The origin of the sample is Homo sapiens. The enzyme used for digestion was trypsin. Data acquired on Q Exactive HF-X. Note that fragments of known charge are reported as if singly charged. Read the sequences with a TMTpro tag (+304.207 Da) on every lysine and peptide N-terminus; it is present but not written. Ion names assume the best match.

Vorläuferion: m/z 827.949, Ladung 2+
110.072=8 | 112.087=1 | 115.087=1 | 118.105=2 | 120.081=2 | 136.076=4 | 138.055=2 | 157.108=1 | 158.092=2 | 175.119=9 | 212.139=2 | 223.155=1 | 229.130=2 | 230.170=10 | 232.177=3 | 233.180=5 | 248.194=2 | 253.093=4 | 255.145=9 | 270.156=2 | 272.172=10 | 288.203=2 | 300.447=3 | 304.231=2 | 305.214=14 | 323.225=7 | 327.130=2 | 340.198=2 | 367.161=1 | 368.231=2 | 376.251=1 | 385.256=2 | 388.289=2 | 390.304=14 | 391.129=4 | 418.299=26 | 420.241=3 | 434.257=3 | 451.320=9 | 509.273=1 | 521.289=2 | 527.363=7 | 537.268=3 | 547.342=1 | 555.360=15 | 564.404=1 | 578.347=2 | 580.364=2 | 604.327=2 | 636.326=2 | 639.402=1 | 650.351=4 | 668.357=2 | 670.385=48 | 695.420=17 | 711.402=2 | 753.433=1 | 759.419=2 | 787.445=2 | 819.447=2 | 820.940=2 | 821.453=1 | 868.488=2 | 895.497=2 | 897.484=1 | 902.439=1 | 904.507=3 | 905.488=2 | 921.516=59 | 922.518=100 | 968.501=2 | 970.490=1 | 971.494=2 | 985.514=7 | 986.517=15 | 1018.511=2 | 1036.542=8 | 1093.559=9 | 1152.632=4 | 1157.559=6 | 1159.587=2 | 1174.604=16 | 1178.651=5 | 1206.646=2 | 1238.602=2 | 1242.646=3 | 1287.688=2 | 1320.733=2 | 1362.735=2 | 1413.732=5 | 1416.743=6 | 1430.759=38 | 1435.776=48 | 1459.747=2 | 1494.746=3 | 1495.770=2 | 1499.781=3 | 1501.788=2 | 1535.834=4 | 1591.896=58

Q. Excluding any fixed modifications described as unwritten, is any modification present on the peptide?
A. Yes, the peptide has oxidation on M7.

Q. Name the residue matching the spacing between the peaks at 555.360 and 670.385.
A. The observed gap, 115.025, agrees with the residue mass of aspartate (D), 115.027.

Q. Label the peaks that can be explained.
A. y1 +R at 175.119, y2 +P at 272.172, y3 +I at 385.256, y7 at 759.419, y9 +PE at 985.514, b1 +L at 418.299, b2 +H at 555.360, b3 +D at 670.385, b8 at 1157.559, y1-H2O at 157.108, y1-NH3 at 158.092, y2-NH3 at 255.145, y3-NH3 at 368.231, y7-CH4SO at 695.420, y9-CH4SO at 921.516, y10-CH4SO at 1036.542, b8-CH4SO at 1093.559, b9-CH4SO at 1206.646, a1 at 390.304, a2 at 527.363, EGM(ox)G internal at 391.129, imm. H at 110.072, imm. R-NH3 at 112.087, tag ion at 305.214

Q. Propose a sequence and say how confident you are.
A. LHDPEGM(ox)GIIPR 99%

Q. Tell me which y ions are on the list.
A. y1, y2, y3, y7 and y9.

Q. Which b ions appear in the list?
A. b1, b2, b3 and b8.

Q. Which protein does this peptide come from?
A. Kinesin-1 heavy chain (KIF5B, P33176), residues 99 to 110.